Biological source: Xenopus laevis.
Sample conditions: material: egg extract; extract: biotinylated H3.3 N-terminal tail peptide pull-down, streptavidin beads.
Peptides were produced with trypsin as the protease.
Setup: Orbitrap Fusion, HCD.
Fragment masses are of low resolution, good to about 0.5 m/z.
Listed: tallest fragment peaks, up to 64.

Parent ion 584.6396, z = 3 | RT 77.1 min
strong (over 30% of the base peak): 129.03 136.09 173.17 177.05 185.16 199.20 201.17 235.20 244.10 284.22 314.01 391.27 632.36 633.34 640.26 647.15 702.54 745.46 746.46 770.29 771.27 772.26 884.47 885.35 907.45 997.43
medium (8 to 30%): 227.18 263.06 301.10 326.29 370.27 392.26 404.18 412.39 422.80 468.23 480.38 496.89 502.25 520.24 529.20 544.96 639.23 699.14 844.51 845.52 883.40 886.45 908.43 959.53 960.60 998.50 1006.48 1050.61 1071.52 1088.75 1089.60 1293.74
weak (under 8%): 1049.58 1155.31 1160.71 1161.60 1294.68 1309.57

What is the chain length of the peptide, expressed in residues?
Peptide length = 15 residues.

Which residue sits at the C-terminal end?
K, that is, lysine.

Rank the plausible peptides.
EAMQGFEDVIIKFPK
Assignment confidence: 0.99

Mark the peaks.
y1-H2O 129.03 | a2 173.17 | b2 201.17 | y2-NH3 227.18 | y2 244.10 | y3 391.27 | y7^2 422.80 | y8^2 480.38 | y4-NH3 502.25 | y9^2 544.96 | y5 632.36 | y5 isotope 633.34 | y11^2 647.15 | y6 745.46 | y6 isotope 746.46 | y7 844.51 | y8 959.53 | y8 isotope 960.60 | y9 1088.75

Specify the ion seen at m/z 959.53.
m/z 959.53 = y8; the last 8 residues (DVIIKFPK), charge 1+.

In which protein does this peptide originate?
Mitochondrial import receptor subunit TOM70 (tomm70.S, Q6PAZ0), residues 428 to 442; number of other genes with the same peptide: 1.

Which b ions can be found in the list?
b2.